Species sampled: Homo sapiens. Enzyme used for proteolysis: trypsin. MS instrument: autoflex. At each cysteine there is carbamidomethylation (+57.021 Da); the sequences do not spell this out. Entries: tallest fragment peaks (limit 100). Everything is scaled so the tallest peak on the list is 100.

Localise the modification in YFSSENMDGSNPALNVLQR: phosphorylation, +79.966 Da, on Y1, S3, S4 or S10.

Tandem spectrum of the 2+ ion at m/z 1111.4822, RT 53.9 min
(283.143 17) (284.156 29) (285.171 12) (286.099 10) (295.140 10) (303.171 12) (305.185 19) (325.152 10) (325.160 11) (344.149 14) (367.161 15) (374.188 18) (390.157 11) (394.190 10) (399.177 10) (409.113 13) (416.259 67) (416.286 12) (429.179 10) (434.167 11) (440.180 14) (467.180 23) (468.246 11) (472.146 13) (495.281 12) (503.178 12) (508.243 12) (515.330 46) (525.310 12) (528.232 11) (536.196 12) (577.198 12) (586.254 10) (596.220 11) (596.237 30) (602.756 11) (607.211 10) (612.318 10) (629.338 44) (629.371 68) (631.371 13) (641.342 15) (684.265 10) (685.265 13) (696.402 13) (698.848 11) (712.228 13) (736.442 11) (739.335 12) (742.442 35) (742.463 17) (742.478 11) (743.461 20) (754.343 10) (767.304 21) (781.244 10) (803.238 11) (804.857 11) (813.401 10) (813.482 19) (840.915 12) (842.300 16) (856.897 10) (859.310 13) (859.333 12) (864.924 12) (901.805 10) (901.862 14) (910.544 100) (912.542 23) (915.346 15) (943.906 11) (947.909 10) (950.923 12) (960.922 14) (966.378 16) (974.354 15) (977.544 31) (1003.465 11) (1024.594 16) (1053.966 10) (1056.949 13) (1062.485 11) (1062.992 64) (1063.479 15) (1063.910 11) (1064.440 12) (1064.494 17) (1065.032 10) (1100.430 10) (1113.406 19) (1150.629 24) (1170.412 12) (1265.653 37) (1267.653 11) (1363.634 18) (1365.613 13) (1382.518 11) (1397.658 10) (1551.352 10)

The modified site is S10, giving YFSSENMDGS[Phospho]NPALNVLQR. The signal assigned to b7 at 859.333, b8 at 974.354 and y12 at 1363.634 is compatible with S10 and not with S4. Checked against b7 at 859.333, b8 at 974.354 and y12 at 1363.634: S10 fits, no fit for S3. The assignment to S10 agrees with b7 at 859.333, b8 at 974.354 and y12 at 1363.634, while the assignment to Y1 does not.

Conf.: high
Ion assignments:
a2: 283.143
y3: 416.259
y4: 515.330
b5-H2O: 596.237
y5: 629.371
y13-H3PO4^2: 698.848
y13-NH3^2: 739.335
y6: 742.463
y14^2: 804.857
y7: 813.482
b7-NH3: 842.300
b7: 859.333
y8: 910.544
y17-NH3^2: 947.909
b8: 974.354
y9: 1024.594
prec-H3PO4^2: 1062.485
y11-H3PO4: 1150.629
y12-H3PO4: 1265.653
y12: 1363.634
b13-H3PO4: 1382.518